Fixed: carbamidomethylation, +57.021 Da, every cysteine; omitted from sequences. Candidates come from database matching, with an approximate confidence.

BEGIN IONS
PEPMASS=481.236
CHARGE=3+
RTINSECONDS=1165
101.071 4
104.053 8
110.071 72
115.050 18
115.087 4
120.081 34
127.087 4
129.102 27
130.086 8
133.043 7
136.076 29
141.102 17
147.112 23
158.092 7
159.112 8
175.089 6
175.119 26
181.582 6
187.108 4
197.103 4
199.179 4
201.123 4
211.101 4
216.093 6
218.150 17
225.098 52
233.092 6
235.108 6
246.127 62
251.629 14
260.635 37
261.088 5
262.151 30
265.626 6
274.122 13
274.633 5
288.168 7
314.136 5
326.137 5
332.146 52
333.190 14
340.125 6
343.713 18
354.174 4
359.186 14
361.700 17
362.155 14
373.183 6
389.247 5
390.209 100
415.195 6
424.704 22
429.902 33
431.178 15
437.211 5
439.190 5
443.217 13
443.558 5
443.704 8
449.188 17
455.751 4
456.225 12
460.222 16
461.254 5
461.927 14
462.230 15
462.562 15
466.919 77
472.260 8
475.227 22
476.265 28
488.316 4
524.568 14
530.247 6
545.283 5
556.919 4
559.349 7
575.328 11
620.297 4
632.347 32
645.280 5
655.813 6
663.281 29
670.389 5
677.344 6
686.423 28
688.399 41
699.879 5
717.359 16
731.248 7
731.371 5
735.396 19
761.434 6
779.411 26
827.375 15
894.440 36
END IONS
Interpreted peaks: 175.12 y1 +R; 262.15 y2 +S; 390.21 y3 +Q; 632.35 y4 +K[+114.0429]; 779.41 y5 +F; 894.44 y6 +D; 225.10 b2 +HS; 362.16 b3 +H; 181.58 b3^2; 449.19 b4 +S; 274.63 b5^2 +V; 663.28 b6 +D; 332.15 b6^2; 158.09 y1-17; 373.18 y3-17; 431.18 b4-18; 216.09 b4-18^2; 530.25 b5-18; 265.63 b5-18^2; 645.28 b6-18; 197.10 a2; 475.23 parent-18^3; 439.19 internal HSVD; 101.07 immonium Q; 110.07 immonium H; 120.08 immonium F
Proposed peptide: HSHSVDFK[+114.0429]QSR
Reliability: secure
Close rivals: -
Modifications: a diglycine remnant of ubiquitin on K8; Formula: C60H92N22O20; Bonds covered: 9 of 10; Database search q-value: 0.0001; Protein's organism: Mus musculus; Neutral mass: 1440.686 Da

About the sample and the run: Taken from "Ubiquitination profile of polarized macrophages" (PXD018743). The material is from Mus musculus. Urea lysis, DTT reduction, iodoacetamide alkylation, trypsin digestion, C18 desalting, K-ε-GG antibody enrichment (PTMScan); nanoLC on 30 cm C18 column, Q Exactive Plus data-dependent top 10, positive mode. The sample: material: macrophages; treatment: lipopolysaccharide; extract: K-ε-GG ubiquitin remnant peptide enrichment. Cleavage enzyme: trypsin. Dissociation method: HCD.